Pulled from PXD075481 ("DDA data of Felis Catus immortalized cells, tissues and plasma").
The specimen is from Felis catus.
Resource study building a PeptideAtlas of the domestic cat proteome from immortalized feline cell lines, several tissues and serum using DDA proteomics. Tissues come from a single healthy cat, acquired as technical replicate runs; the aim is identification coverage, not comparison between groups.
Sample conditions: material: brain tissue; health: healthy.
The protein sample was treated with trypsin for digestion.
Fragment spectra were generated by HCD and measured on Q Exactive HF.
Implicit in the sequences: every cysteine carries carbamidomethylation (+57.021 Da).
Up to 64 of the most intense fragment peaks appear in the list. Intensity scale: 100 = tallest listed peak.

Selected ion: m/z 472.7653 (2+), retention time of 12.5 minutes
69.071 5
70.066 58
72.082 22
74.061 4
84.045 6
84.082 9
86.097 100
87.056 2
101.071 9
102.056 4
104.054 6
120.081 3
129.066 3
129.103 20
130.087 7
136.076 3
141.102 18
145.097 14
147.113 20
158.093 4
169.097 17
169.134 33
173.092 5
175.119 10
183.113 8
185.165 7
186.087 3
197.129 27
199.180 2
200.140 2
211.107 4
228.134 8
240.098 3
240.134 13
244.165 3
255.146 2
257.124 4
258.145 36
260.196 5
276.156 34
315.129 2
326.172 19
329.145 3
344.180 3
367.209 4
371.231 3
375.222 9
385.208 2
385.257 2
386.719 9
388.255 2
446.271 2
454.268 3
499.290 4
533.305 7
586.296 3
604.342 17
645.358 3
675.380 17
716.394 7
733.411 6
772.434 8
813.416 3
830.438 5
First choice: TAPAASLASR
Estimated probability: 95%
Chemical formula: C39H69N13O14
Bonds covered: 6 of 9
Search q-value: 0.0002
Taxon: Felis catus
Observed mass: 943.516 Da
Residues the ladder does not order: T1-A2, L7-S9
Fragment matches: P immonium at 70.066 | a1 at 74.061 | L/I immonium at 86.097 | a2 at 145.097 | y1-NH3 at 158.093 | b2 at 173.092 | y1 at 175.119 | int APA at 240.134 | y8(2+) at 386.719 | y4 at 446.271 | y5 at 533.305 | y6 at 604.342 | y7 at 675.380 | y8 at 772.434
Further peaks fit a co-eluting peptide: INAEQQLK [z=2] - y1 at 147.113 | b2 at 228.134 | y2 at 260.196 | y3 at 388.255 | y5 at 645.358 | y6 at 716.394 | y7 at 830.438